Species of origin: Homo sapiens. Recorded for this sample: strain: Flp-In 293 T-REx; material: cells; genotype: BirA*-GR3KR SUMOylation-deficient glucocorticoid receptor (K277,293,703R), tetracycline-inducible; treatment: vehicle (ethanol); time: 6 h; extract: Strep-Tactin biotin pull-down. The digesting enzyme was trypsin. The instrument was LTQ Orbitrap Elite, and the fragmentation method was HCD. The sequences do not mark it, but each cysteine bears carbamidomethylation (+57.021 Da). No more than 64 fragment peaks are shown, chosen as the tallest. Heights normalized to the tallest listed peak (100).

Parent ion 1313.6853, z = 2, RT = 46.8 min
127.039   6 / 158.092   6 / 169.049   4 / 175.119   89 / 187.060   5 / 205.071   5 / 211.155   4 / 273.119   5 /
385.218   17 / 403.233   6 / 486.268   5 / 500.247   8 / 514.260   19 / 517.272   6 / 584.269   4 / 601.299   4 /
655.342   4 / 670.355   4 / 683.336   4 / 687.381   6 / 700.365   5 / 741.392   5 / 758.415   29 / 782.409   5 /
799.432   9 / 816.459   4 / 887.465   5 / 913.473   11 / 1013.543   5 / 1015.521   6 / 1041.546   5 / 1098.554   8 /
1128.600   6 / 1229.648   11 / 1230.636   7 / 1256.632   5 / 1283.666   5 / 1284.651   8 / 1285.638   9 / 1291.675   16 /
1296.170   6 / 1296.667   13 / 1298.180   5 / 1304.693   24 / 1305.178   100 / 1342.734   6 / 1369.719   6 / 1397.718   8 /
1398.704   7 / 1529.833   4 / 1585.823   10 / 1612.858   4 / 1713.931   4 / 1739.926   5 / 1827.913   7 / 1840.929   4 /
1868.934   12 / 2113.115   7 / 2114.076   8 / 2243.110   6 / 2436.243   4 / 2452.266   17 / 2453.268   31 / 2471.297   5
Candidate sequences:
- RVEESVVNQGWITLQEAGINLDR	0.99
Mods: none
Monoisotopic mass: 2625.3511 Da
Share of listed intensity explained: 79%
Backbone bonds with an ion: 18 of 22
Protein: Bifunctional ligase/repressor BirA (birA, P06709)
Species: Escherichia coli
Precursor neutral mass: 2625.356 Da
Residues whose order the peaks leave open: R1-E3, G18-I19, L21-D22
Peak identities: 1305.178: precursor-NH3++; 175.119: y1; 2453.268: y22-NH3; 758.415: y7; 1304.693: precursor-H2O++; 514.260: b4; 385.218: b3; 2452.266: b22; 1868.934: b16; 913.473: b8; 1229.648: y11; 1585.823: y14; 799.432: b7; 500.247: y4-NH3; 1284.651: b11; 1098.554: b10; 1397.718: b12; 2113.115: y19; 1827.913: y16; 517.272: y4; 403.233: y3; 1369.719: a12; 1015.521: y9; 1342.734: y12; 687.381: y6; 158.092: y1-NH3; 1128.600: y10; 887.465: y8; 1041.546: b9; 782.409: b7-NH3; 1013.543: y18++; 1739.926: b15; 273.119: y2-NH3; 486.268: a4; 1256.632: a11; 741.392: y7-NH3; 700.365: b6; 670.355: y6-NH3; 584.269: b5-NH3; 601.299: b5; 683.336: b6-NH3